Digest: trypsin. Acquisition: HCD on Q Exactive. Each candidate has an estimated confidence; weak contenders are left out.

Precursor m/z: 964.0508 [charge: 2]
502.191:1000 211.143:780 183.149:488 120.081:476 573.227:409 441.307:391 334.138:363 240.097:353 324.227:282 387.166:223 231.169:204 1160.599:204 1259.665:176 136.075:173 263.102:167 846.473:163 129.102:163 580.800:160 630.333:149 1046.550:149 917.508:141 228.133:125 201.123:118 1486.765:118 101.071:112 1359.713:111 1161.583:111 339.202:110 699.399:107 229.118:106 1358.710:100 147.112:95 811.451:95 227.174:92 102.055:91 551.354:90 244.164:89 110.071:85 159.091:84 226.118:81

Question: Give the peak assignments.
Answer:
231.169: y2 +LV
441.307: y4 +PL
699.399: b7
846.473: b8 +F
917.508: b9 +A
1046.550: b10 +E
1160.599: b11 +N
580.800: b11^2+
1259.665: b12 +V
630.333: b12^2+
1358.710: b13 +V
1486.765: b14 +Q
324.227: int PLL
339.202: int QPL
101.071: immonium Q
102.055: immonium E
120.081: immonium F
1359.713: b13 iso1

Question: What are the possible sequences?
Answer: KGAITDIFAENVVQPLLV (prob. 99%)

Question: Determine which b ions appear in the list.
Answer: b7, b8, b9, b10, b11, b12, b13 and b14.

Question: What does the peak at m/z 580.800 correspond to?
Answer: What appears at m/z 580.800 is b11^2+, namely the first 11 residues (KGAITDIFAEN), charge 2+.

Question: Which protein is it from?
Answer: T-complex protein 1 subunit delta (CCT4, Q9VK69), residues 490 to 507.